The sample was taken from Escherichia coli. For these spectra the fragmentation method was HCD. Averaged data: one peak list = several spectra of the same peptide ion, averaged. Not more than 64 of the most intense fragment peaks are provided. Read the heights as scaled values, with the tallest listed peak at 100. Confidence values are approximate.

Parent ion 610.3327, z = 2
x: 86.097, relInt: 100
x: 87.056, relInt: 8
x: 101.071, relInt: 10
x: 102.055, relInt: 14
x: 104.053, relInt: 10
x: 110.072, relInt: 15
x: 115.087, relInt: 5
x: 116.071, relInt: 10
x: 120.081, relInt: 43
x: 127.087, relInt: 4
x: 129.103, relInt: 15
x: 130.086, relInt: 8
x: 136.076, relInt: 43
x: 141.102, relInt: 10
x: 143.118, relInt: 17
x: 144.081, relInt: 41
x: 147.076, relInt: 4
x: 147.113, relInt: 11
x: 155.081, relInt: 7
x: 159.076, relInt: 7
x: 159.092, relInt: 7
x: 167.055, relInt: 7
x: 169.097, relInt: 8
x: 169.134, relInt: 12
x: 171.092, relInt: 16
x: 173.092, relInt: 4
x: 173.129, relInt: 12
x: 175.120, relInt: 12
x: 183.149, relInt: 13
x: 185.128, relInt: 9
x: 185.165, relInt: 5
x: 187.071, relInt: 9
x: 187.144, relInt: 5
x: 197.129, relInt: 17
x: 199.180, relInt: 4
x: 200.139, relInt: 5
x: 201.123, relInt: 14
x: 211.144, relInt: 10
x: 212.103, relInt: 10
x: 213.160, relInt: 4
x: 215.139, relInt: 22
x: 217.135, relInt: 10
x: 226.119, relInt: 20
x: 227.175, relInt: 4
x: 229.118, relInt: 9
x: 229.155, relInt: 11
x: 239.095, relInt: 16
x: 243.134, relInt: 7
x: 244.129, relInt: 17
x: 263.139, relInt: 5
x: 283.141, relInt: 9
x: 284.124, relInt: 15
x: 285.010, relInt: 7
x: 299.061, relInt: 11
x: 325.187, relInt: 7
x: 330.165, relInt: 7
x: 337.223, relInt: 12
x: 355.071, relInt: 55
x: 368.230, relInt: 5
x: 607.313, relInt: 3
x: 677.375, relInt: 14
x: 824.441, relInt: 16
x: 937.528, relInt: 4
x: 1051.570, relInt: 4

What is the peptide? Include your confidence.
APNLFGLFANR
Confidence: almost certain

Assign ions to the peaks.
86.097 imm. L/I; 120.081 imm. F; 824.441 y(7); 677.375 y(6); 175.120 y(1); 141.102 a(2); 283.141 b(3); 87.056 imm. N; 169.097 b(2); 325.187 int(PNL); 1051.570 y(9); 937.528 y(8)

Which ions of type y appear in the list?
y1, y6, y7, y8 and y9.

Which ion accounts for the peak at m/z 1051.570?
Ion: y(9). m/z: 1051.570. Corresponds to the last 9 residues (NLFGLFANR), charge 1+.

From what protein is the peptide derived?
Excinuclease cho (cho, P76213), residues 139 to 149.